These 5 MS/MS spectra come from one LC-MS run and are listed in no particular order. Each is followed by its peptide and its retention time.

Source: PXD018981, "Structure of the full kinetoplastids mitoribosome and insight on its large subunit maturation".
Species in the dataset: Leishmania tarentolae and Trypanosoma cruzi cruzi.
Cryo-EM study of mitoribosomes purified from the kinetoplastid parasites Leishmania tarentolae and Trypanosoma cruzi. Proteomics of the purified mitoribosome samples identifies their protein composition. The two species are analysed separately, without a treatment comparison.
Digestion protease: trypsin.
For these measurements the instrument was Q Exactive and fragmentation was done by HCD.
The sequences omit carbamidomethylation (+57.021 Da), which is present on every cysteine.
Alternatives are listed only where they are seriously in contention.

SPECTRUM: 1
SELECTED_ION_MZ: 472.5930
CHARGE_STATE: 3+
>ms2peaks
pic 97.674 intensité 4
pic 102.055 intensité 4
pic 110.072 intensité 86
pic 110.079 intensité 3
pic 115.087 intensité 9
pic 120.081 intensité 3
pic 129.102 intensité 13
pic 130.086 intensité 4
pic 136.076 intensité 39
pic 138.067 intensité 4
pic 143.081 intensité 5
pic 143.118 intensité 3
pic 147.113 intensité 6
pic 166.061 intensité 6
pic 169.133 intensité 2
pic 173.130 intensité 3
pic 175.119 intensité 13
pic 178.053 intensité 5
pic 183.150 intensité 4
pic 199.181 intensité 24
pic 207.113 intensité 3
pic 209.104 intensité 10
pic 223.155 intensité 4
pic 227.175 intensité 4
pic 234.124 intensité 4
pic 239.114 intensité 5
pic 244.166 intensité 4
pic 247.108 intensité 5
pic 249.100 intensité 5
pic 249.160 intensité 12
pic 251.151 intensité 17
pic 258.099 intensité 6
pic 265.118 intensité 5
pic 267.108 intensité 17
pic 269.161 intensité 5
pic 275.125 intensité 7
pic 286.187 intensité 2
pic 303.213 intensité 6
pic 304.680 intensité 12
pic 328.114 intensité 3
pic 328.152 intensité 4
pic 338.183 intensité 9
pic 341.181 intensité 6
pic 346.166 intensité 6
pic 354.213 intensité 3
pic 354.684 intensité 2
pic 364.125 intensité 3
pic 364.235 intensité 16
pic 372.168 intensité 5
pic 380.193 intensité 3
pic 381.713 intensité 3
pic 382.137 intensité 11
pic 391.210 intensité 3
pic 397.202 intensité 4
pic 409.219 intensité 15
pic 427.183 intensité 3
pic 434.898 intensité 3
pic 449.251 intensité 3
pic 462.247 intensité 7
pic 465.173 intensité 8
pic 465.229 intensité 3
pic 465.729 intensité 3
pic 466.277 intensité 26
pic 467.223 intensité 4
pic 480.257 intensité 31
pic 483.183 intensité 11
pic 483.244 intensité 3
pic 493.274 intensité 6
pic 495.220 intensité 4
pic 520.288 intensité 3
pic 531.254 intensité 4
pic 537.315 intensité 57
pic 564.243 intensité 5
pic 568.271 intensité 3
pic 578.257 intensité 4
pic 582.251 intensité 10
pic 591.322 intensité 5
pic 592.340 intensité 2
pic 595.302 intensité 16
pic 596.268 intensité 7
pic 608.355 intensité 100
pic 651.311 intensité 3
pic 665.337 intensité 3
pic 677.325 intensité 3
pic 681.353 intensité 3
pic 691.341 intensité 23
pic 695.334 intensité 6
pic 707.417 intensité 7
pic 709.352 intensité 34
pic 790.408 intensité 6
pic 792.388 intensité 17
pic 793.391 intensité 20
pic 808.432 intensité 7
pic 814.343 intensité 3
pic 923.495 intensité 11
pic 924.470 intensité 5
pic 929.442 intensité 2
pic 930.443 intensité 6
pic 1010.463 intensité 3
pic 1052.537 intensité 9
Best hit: ILHEDTVAAYRK
Match probability: 99%
Alternative assignments: none found
Peak identities: 608.355 (y5); 110.072 (immonium H); 537.315 (y4); 136.076 (immonium Y); 709.352 (b6); 466.277 (y3); 199.181 (a2); 691.341 (b6-H2O); 251.151 (int. LH); 267.108 (int. HE); 595.302 (y10^2); 364.235 (b3); 129.102 (y1-H2O); 304.680 (y5^2); 483.183 (int. HEDT); 382.137 (int. HED); 923.495 (y8); 115.087 (int. AA-CO); 1052.537 (y9); 707.417 (y6); 462.247 (y8^2); 493.274 (b4); 790.408 (b7-H2O); 303.213 (y2); 147.113 (y1); 239.114 (int. HE-CO); 591.322 (y5-NH3); 269.161 (y4^2); 143.081 (int. AA); 249.100 (int. HE-H2O); 397.202 (y10^3); 102.055 (immonium E); 227.175 (b2); 130.086 (y1-NH3); 495.220 (int. LHED); 223.155 (int. LH-CO); 380.193 (int. LHE); 449.251 (y3-NH3); 391.210 (int. AYR); 681.353 (a6); 434.898 (y11^3); 354.213 (y6^2); 364.125 (int. HED-H2O); 520.288 (y4-NH3); 286.187 (y2-NH3)
Probably co-isolated: LYAHHPIDYER (3+, m/z 471.90): 175.119 (y1); 467.223 (y3); 582.251 (y4); 695.334 (y5); 792.388 (y6); 929.442 (y7)
tR = 48.7 min

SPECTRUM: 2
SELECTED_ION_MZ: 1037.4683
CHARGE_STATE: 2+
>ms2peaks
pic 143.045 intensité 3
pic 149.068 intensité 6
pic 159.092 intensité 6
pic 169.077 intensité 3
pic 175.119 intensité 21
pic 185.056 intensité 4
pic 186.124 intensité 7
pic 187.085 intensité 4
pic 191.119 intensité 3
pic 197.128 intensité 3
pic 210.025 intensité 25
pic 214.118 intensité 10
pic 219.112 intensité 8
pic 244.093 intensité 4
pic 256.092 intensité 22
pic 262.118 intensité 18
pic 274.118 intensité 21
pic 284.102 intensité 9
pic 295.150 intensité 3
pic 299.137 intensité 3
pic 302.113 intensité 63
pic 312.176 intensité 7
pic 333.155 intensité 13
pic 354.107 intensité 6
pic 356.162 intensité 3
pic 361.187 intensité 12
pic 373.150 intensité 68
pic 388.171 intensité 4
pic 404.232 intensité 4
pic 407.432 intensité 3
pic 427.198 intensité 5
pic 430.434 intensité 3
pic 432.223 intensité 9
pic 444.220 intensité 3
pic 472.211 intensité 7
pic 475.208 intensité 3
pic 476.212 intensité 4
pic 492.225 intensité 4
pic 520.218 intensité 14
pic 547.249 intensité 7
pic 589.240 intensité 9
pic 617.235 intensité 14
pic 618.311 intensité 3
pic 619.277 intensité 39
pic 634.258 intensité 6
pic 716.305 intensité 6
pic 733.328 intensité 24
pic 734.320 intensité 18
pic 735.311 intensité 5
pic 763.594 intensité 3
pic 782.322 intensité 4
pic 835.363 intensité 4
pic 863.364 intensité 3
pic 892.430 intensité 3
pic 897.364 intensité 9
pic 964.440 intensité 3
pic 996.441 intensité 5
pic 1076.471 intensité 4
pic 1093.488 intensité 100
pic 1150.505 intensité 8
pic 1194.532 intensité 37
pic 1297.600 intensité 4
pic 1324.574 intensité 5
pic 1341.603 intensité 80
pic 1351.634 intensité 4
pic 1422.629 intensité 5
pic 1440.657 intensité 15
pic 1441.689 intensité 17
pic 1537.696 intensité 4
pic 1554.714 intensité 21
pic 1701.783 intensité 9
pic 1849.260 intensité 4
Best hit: DWAFNVFTPVYDFCHR
Match probability: 99%
Alternative assignments: none found
Peak identities: 1093.488 (y8); 1341.603 (y10); 373.150 (b3); 302.113 (b2); 619.277 (y4); 1194.532 (y9); 733.328 (b6); 175.119 (y1); 274.118 (a2); 1554.714 (y12); 262.118 (int. FN); 1440.657 (y11); 520.218 (b4); 617.235 (b5-NH3); 333.155 (int. AFN); 361.187 (int. FNV); 214.118 (int. NV); 897.364 (y6); 432.223 (int. AFNV); 284.102 (b2-H2O); 1701.783 (y13); 219.112 (int. AF); 547.249 (y8^2); 186.124 (int. NV-CO); 312.176 (y2); 472.211 (y3); 159.092 (immonium W); 716.305 (b6-NH3); 634.258 (b5); 1324.574 (y10-NH3); 996.441 (y7); 1076.471 (y8-NH3); 1537.696 (y12-NH3); 782.322 (int. PVYDFC); 492.225 (a4); 863.364 (b7-NH3); 191.119 (int. AF-CO); 197.128 (int. PV); 295.150 (y2-NH3)
tR = 138.4 min

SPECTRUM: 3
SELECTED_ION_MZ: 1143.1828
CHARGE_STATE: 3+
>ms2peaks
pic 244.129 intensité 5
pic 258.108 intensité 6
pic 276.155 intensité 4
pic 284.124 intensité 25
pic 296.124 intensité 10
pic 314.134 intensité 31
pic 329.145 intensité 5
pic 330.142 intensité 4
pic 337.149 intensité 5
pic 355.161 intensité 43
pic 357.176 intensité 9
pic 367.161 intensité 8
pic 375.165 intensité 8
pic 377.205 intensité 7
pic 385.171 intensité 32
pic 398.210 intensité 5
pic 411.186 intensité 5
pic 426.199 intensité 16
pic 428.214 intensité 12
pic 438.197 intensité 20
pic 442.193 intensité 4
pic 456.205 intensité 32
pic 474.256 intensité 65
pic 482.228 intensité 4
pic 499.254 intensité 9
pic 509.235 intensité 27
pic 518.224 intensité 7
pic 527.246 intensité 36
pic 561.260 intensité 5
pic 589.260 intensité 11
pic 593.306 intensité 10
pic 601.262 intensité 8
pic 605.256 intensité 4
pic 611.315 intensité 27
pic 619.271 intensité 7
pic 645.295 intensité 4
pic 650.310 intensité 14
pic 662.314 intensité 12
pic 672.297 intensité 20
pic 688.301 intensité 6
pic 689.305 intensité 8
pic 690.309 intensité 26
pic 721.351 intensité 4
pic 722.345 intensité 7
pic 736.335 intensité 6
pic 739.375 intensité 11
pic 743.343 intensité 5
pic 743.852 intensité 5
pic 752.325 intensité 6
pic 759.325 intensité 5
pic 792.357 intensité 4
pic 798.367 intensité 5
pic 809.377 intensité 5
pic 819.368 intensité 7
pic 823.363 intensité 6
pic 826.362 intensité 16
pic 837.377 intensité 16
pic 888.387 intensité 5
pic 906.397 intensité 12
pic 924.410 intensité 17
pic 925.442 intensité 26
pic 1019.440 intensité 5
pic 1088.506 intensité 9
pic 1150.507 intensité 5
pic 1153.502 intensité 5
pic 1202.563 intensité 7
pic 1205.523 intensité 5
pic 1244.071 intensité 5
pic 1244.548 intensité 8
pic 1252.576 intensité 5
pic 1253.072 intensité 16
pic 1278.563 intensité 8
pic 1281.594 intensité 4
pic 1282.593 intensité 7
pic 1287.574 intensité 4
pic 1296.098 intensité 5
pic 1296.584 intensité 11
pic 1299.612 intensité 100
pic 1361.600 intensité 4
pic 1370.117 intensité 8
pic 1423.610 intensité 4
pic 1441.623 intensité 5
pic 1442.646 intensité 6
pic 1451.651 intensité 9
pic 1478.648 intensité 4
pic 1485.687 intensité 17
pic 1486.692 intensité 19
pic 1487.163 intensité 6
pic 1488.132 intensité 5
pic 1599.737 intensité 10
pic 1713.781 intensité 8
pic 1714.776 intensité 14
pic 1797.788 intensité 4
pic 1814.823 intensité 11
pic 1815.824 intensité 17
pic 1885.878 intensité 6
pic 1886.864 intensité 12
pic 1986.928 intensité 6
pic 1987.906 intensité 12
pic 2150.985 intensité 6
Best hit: TPDAAAYFSPEQYTATNNWPNYWQHPTEK
Match probability: 99%
Alternative assignments: none found
Peak identities: 1299.612 (y10); 474.256 (y4); 355.161 (int. PEQ); 527.246 (b6); 456.205 (b5); 385.171 (b4); 314.134 (b3); 509.235 (b6-H2O); 611.315 (y5); 690.309 (b7); 925.442 (y7); 284.124 (int. PDA); 672.297 (b7-H2O); 438.197 (b5-H2O); 1486.692 (y11 13C); 924.410 (b9); 1485.687 (y11); 1815.824 (y14 13C); 426.199 (int. PDAAA); 826.362 (int. PNYWQH); 837.377 (b8); 1714.776 (b16); 650.310 (y10^2); 428.214 (a5); 906.397 (b9-H2O); 662.314 (a7); 739.375 (y6); 589.260 (int. PDAAAY); 1814.823 (y14); 593.306 (y5-H2O); 1599.737 (y12); 296.124 (b3-H2O); 1088.506 (y8); 357.176 (a4); 499.254 (a6); 1713.781 (y13); 375.165 (int. PNY); 1278.563 (b12); 689.305 (int. PNYWQ); 367.161 (b4-H2O); 819.368 (b8-H2O); 1202.563 (y9); 518.224 (int. PEQY); 619.271 (int. PEQYT); 1282.593 (y10-NH3); 722.345 (y6-NH3); 377.205 (y3); 1885.878 (y15); 258.108 (int. EQ); 1986.928 (y16); 1442.646 (y23-NH3^2); 1150.507 (b11); 329.145 (int. DAAA); 1252.576 (y20^2); 337.149 (int. PEQ-H2O); 1441.623 (b13); 1296.098 (y21^2); 1244.071 (y20-NH3^2); 809.377 (a8); 743.343 (y11^2); 442.193 (int. SPEQ); 721.351 (y6-H2O); 1797.788 (y14-NH3); 330.142 (int. TNN); 276.155 (y2); 1423.610 (b13-H2O); 1281.594 (y10-H2O); 1287.574 (y21-NH3^2)
tR = 132.8 min

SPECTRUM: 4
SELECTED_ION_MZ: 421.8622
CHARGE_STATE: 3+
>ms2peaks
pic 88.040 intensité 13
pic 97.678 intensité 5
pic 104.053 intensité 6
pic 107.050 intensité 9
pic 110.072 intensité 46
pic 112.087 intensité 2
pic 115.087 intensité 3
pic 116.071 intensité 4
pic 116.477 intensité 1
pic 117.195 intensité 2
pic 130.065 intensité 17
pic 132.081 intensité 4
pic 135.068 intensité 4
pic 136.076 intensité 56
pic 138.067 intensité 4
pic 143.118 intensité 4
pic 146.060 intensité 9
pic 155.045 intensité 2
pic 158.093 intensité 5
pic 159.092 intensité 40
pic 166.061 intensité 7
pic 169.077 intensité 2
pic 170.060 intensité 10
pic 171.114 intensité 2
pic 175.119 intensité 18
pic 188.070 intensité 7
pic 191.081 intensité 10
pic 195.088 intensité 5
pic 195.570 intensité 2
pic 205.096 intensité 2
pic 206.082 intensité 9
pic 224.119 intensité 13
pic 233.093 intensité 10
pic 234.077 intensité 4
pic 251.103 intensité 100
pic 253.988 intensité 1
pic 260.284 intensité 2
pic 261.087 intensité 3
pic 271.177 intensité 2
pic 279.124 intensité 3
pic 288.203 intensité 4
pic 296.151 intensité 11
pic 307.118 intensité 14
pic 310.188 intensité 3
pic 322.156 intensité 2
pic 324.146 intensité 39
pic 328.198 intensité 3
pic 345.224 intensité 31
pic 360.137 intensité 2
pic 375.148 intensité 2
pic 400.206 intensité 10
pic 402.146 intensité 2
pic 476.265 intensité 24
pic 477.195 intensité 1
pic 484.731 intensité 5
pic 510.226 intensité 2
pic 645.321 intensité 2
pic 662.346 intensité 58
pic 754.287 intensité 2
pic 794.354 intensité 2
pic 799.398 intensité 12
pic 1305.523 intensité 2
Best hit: DYWHWMGLR
Match probability: 99%
Alternative assignments: none found
Peak identities: 251.103 (a2); 662.346 (y5); 136.076 (immonium Y); 110.072 (immonium H); 159.092 (immonium W); 324.146 (int. WH); 345.224 (y3); 476.265 (y4); 175.119 (y1); 88.040 (a1); 799.398 (y6); 296.151 (int. WH-CO); 400.206 (y6^2); 104.053 (immonium M); 158.093 (y1-NH3); 484.731 (y7-NH3^2); 288.203 (y2); 143.118 (int. GL-CO); 261.087 (b2-H2O); 328.198 (y3-NH3); 510.226 (int. WHW); 112.087 (immonium R-NH3); 171.114 (int. GL); 645.321 (y5-NH3); 375.148 (int. WMG); 271.177 (y2-NH3)
tR = 131.5 min

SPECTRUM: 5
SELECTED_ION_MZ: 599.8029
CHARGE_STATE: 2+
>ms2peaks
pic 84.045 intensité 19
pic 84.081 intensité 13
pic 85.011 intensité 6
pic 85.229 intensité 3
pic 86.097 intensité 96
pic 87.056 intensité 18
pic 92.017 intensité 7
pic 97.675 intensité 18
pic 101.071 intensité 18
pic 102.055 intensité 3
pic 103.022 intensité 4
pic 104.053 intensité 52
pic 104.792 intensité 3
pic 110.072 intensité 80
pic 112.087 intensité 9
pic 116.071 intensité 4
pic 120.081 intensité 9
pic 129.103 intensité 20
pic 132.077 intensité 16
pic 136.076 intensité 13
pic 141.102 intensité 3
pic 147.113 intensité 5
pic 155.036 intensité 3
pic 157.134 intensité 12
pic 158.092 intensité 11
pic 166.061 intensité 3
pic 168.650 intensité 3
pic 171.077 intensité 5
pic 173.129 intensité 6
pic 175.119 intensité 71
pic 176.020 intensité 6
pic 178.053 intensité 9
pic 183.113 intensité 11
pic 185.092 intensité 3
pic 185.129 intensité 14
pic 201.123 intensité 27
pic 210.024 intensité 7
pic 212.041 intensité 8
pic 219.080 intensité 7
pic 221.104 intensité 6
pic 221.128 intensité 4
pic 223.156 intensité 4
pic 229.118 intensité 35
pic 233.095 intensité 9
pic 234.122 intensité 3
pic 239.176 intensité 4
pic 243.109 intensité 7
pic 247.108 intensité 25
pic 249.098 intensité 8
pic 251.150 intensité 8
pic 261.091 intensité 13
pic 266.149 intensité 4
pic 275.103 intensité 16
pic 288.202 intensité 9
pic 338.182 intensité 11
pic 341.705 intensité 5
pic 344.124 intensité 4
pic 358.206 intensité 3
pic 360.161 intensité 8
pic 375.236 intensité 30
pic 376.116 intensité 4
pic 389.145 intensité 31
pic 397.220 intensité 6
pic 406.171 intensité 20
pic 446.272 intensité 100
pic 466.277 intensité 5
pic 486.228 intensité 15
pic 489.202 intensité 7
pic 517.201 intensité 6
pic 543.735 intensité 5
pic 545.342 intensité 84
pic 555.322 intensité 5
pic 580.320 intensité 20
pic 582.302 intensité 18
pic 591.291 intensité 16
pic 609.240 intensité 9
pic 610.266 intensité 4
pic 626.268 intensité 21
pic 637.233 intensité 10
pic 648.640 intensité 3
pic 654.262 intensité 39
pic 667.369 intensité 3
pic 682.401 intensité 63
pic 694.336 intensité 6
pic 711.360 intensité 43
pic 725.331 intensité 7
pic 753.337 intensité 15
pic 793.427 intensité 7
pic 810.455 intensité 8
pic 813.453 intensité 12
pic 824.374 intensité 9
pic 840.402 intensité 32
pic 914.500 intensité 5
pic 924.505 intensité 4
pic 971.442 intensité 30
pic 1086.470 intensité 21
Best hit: (pyro)-QYNQHVASLR
Match probability: 99%
Alternative assignments: none found
Peak identities: 446.272 (y4); 86.097 (immonium L/I); 545.342 (y5); 110.072 (immonium H); 175.119 (y1); 682.401 (y6); 654.262 (b5); 389.145 (b3); 375.236 (y3); 201.123 (int. SL); 247.108 (a2); 626.268 (a5); 406.171 (int. YNQ); 84.045 (a1); 101.071 (immonium Q); 87.056 (immonium N); 591.291 (precursor-NH3^2); 275.103 (b2); 753.337 (b6); 136.076 (immonium Y); 183.113 (int. SL-H2O); 158.092 (y1-NH3); 637.233 (b5-NH3); 288.202 (y2); 824.374 (b7); 112.087 (immonium R-NH3); 810.455 (y7); 793.427 (y7-NH3); 243.109 (int. NQ); 517.201 (b4); 397.220 (y7-NH3^2); 173.129 (int. SL-CO); 341.705 (y6^2); 924.505 (y8); 358.206 (y3-NH3)
Probably co-isolated: LDMEMNKYR (2+, m/z 600.28): 229.118 (b2); 338.182 (y2); 360.161 (b3); 466.277 (y3); 489.202 (b4); 580.320 (y4); 711.360 (y5); 840.402 (y6); 971.442 (y7); 1086.470 (y8)
tR = 65.1 min